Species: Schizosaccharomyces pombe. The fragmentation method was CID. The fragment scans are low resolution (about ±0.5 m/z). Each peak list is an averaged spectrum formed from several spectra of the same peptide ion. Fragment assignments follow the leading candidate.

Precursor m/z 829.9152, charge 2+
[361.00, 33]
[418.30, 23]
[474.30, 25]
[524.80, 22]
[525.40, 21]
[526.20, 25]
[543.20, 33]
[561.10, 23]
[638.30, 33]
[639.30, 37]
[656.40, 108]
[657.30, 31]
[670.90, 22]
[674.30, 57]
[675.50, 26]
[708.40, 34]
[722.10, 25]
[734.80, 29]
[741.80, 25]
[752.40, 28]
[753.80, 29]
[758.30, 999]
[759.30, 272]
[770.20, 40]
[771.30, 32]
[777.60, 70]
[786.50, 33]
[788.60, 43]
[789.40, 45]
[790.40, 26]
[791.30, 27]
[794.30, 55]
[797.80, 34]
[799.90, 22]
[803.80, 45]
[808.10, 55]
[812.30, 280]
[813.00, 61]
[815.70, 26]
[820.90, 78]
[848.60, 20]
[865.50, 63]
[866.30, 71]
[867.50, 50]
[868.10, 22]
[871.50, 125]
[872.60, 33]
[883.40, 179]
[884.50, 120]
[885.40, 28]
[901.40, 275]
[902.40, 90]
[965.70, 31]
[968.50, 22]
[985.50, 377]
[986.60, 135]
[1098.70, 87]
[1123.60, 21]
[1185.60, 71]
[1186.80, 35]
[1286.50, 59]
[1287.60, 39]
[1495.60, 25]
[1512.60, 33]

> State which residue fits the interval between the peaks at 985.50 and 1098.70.
Gap of 113.20 observed, consistent with residue mass 113.08 for leucine or isoleucine (L/I).

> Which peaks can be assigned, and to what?
- 758.30: y7
- 985.50: y9
- 901.40: b8
- 759.30: y7 iso1
- 883.40: b8-H2O
- 986.60: y9 iso1
- 871.50: y8
- 884.50: b8-H2O iso1
- 656.40: b6-H2O
- 902.40: b8 iso1
- 1098.70: y10
- 820.90: p-H2O^2
- 1185.60: y11
- 674.30: b6
- 708.40: y13^2
- 543.20: b5-H2O
- 1512.60: b14
- 872.60: y8 iso1
- 474.30: b4
- 1495.60: b14-NH3
- 418.30: y4
- 561.10: b5
- 968.50: y9-NH3

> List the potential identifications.
NEETSINIPNETAVK
Certainty: 99%
Other possibilities: none